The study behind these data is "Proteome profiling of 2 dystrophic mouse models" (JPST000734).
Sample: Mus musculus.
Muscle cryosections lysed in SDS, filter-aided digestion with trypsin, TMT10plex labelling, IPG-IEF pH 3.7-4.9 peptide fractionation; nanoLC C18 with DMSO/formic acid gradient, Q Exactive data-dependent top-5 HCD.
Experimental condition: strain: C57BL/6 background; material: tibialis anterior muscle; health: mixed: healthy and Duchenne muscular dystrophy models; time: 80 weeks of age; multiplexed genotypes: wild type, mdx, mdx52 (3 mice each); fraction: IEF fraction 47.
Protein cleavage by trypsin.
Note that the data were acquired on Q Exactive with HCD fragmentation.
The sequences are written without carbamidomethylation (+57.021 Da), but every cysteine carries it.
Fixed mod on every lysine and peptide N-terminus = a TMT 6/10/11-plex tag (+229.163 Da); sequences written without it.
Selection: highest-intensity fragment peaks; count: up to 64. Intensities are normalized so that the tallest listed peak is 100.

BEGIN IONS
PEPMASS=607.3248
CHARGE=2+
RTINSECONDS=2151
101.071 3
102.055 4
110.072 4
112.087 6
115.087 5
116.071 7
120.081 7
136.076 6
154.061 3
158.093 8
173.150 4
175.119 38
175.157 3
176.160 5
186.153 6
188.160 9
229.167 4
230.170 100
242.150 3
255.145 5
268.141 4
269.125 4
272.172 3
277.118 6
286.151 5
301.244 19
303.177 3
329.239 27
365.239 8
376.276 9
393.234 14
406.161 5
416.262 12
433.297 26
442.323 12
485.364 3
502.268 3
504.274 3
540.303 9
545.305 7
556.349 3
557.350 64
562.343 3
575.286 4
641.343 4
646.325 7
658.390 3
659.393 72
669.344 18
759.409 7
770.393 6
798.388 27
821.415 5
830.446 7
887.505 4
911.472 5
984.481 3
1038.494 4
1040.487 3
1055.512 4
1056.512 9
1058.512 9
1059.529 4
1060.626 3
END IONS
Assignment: YFEEIQR
Reliability: 0.99
Close rivals: n/a
Elemental formula: C53[13C]4H85N12[15N]O16
Bonds covered: 6 of 6
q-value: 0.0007
Order not fixed by the main ion series: none
Fragment matches:
- 101.071: immonium Q
- 102.055: immonium E
- 112.087: immonium R-NH3
- 120.081: immonium F
- 136.076: immonium Y
- 158.093: y1-NH3
- 175.119: y1
- 230.170: intact tag
- 286.151: y2-NH3
- 303.177: y2
- 365.239: a1
- 393.234: b1
- 406.161: int(FEE)
- 416.262: y3
- 540.303: b2
- 545.305: y4
- 669.344: b3
- 770.393: a4
- 798.388: b4
- 821.415: y6
- 911.472: b5